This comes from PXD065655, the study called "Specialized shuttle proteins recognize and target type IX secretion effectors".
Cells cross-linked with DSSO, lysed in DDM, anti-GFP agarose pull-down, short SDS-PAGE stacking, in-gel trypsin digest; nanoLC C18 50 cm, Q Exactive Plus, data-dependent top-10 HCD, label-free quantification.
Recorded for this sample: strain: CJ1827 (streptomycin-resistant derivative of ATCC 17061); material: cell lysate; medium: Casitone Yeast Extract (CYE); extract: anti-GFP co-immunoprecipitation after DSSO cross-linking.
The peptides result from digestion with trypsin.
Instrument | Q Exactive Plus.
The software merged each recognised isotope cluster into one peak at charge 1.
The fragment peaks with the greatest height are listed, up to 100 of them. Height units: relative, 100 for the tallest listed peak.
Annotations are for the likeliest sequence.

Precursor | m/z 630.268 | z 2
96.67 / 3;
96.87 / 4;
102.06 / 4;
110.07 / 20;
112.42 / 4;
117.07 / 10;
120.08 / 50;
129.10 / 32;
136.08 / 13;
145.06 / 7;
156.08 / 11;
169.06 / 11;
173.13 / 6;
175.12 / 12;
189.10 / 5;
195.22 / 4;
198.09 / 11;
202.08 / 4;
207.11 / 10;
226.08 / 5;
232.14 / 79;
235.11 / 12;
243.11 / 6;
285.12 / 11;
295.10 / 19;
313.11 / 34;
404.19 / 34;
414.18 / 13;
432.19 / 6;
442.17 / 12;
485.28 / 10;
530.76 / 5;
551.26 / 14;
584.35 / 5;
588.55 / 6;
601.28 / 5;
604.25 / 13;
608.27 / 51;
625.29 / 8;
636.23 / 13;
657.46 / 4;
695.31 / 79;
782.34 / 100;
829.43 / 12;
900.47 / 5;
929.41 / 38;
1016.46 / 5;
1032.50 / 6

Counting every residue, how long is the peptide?
13 amino acid residues.

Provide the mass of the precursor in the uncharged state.
M = (m/z − 1.00728) × 2 = 1258.521 Da.

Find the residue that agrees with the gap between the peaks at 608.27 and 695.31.
Difference 87.04, in line with serine (S) (residue mass 87.03).

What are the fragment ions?
175.12 = y1, 232.14 = y2, 404.19 = y4, 551.26 = y5, 608.27 = y6, 695.31 = y7, 782.34 = y8, 929.41 = y9, 1016.46 = y10, 169.06 = b2-H2O, 226.08 = b3-H2O, 313.11 = b4-H2O, 102.06 = a1, 117.07 = int GS-CO, 145.06 = int GS, 202.08 = int GGS, 207.11 = int SF-CO, 235.11 = int SF, 120.08 = immonium F

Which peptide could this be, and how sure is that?
1. EGGSFSSGFGN(deam)GR | almost certain

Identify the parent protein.
TonB-dependent Receptor Plug Domain (SAMN05444388_10978, A0A1M5S0F2), residues 241 to 253.

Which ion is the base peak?
That's y8 at m/z 782.34, in other words the last 8 residues (SSGFGNGR), charge 1+.

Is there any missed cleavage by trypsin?
The peptide contains none.